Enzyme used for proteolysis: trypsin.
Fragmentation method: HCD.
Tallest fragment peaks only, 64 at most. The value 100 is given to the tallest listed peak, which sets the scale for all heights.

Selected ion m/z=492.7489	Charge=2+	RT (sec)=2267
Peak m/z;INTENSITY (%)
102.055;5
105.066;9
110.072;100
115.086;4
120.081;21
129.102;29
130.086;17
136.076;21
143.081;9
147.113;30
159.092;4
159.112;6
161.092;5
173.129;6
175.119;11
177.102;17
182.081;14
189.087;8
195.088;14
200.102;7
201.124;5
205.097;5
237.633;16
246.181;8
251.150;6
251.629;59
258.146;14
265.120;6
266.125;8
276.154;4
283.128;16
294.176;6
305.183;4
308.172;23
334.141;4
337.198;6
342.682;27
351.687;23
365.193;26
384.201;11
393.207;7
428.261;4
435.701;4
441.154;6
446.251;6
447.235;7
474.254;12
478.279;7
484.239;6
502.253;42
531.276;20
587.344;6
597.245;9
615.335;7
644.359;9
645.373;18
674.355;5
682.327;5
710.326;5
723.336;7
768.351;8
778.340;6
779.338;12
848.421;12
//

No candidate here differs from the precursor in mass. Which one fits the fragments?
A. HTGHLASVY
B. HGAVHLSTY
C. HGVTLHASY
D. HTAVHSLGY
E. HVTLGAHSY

Option B: HGAVHLSTY.

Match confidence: 0.99
Matched peaks: y1 182.081, y2 283.128, b2 195.088, b3 266.125, b4 365.193, b5 502.253, b5^2 251.629, b6 615.335, b6^2 308.172, b7^2 351.687, y2-H2O 265.120, b7-H2O^2 342.682, b8-H2O^2 393.207, a4 337.198, a5 474.254, a6 587.344, precursor-NH3^2 484.239, int ST-CO 161.092, int LS-CO 173.129, int ST 189.087, int LS 201.124, int HL 251.150, immonium H 110.072, immonium Y 136.076